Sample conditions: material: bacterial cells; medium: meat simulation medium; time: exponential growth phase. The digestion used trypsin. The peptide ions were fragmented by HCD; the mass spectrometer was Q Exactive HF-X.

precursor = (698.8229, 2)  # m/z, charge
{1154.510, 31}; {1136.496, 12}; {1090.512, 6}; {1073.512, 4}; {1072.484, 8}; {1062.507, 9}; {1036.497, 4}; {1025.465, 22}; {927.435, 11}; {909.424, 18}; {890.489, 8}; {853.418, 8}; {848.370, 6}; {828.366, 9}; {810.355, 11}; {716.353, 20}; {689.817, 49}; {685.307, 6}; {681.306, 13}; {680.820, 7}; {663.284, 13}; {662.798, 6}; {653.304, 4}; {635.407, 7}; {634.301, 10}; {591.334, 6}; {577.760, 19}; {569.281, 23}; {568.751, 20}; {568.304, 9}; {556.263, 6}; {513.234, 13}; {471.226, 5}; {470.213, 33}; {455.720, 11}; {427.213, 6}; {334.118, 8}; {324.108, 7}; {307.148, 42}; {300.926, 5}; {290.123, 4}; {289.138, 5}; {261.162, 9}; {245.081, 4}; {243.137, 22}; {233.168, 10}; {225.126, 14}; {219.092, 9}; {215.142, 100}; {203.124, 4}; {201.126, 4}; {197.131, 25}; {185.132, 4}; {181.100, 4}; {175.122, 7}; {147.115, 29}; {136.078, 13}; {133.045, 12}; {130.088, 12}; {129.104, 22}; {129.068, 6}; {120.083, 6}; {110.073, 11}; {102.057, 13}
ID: EIEN(deam)GHFVYC(cam)K - 99%
Modified residues: deamidation on N4 and carbamidomethylation on C10; Molecular formula: C62H89N15O20S; Theoretical neutral mass: 1395.6129 Da; Error: +13.1 ppm; Explained intensity: 77%; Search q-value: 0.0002; Precursor neutral mass: 1395.631 Da; Order not fixed by the main ion series: none
Peak assignments: a1 = 102.057, immonium H = 110.073, immonium F = 120.083, y1-H2O = 129.104, y1-NH3 = 130.088, immonium C(cam) = 133.045, immonium Y = 136.078, y1 = 147.115, a2 = 215.142, b2-H2O = 225.126, b2 = 243.137, internal EN(deam) = 245.081, y2-H2O = 289.138, y2-NH3 = 290.123, y2 = 307.148, internal YC(cam) = 324.108, y6^2 = 427.213, y7^2 = 455.720, y3 = 470.213, y8^2 = 513.234, y9-H2O^2 = 568.751, y4 = 569.281, y9^2 = 577.760, y10^2 = 634.301, b6-H2O = 663.284, parent-H2O^2 = 689.817, y5 = 716.353, b7-H2O = 810.355, b7 = 828.366, y6 = 853.418, b8-H2O = 909.424, b8 = 927.435, y8 = 1025.465, b9-H2O = 1072.484, y9-H2O = 1136.496, y9 = 1154.510